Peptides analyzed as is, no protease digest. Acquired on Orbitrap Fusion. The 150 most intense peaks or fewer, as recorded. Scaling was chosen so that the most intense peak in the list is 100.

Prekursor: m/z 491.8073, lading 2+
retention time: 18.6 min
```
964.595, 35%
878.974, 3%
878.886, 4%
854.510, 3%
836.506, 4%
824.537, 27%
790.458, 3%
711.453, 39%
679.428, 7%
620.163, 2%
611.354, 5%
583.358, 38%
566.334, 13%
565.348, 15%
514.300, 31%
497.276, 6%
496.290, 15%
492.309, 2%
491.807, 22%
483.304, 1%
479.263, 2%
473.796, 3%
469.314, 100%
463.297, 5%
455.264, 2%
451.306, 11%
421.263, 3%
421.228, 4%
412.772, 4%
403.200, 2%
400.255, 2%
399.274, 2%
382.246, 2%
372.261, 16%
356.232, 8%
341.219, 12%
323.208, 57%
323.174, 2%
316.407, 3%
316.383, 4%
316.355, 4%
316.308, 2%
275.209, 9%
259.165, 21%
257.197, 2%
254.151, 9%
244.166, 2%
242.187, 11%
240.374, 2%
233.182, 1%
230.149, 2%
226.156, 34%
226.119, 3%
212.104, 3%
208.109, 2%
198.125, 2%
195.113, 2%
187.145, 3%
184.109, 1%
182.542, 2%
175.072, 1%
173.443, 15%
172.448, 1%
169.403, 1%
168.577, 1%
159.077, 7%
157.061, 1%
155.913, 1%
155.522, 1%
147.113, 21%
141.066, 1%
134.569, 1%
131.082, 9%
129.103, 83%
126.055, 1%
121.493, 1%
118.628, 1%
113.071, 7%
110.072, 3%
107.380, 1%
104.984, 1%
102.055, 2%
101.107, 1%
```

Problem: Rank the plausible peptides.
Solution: GTLKNPPKK, 0.99

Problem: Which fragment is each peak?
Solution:
| m/z | ion |
|---|---|
| 469.31 | y4 |
| 129.10 | y1-H2O |
| 323.21 | PPK internal |
| 711.45 | y6 |
| 583.36 | y5 |
| 226.16 | PK internal |
| 514.30 | b5 |
| 824.54 | y7 |
| 491.81 | precursor^2+ |
| 147.11 | y1 |
| 372.26 | y3 |
| 496.29 | b5-H2O |
| 566.33 | y5-NH3 |
| 242.19 | LK internal |
| 451.31 | y4-H2O |
| 275.21 | y2 |
| 254.15 | b3-H2O |
| 131.08 | a2 |
| 356.23 | y6^2+ |
| 159.08 | b2 |
| 497.28 | b5-NH3 |
| 611.35 | b6 |
| 463.30 | y8^2+ |
| 836.51 | b8 |
| 412.77 | y7^2+ |
| 212.10 | NP internal |
| 382.25 | b4-H2O |
| 244.17 | a3 |
| 492.31 | precursor^2+ M+1 |
| 400.26 | b4 |
| 195.11 | PP internal |
| 257.20 | y2-H2O |
| 184.11 | NP-CO internal |
| 141.07 | b2-H2O |
| 101.11 | immonium K |

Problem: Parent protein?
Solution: Ligand-dependent corepressor (LCOR, Q96JN0), residues 391 to 399.

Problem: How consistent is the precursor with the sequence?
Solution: The calculated m/z equals 491.8058; accordingly, the error equals +3.0 ppm.

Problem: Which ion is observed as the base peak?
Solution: The signal at m/z 469.314 corresponds to y4, namely the last 4 residues (PPKK), charge 1+.

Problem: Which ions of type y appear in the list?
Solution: y1, y2, y3, y4, y5, y6, y7 and y8.